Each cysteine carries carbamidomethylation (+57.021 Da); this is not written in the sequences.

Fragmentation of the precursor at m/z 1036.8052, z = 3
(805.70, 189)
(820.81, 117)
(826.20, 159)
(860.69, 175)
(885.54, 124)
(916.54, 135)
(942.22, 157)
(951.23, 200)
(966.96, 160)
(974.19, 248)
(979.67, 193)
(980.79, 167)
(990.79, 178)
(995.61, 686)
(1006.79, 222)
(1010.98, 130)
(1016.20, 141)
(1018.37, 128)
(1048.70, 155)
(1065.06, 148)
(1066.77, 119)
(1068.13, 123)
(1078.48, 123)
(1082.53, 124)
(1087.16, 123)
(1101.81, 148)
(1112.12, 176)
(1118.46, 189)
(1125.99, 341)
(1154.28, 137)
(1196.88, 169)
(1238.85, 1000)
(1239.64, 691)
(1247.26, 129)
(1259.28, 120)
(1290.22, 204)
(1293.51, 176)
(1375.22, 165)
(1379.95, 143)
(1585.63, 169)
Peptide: GNSTGDTPEFLGYCPQENALWQHMTVR
Confidence: 90%
Modified residues: only the fixed ones
Calculated monoisotopic mass: 3107.3866 Da
Precursor error: +2.3 ppm
Share of listed intensity explained: 35%
Precursor neutral mass: 3107.394 Da
Order not fixed by the main ion series: G1-T4, G5-T7, P8-E9, F10-L11, P15-R27
Ion assignments: y13++ at 805.70 | y20+++ at 826.20 | y14++ at 885.54 | y15++ at 966.96 | y16++ at 995.61 | b19-H2O++ at 1010.98 | y18++ at 1125.99 | y20++ at 1238.85 | y23++ at 1375.22

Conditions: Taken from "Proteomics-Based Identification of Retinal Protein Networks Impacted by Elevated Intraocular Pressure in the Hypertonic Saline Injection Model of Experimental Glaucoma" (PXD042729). Sample species: Rattus norvegicus. The protease here was trypsin. Spectra from LTQ Orbitrap Velos. Expect fragment mass errors of up to 0.5 m/z.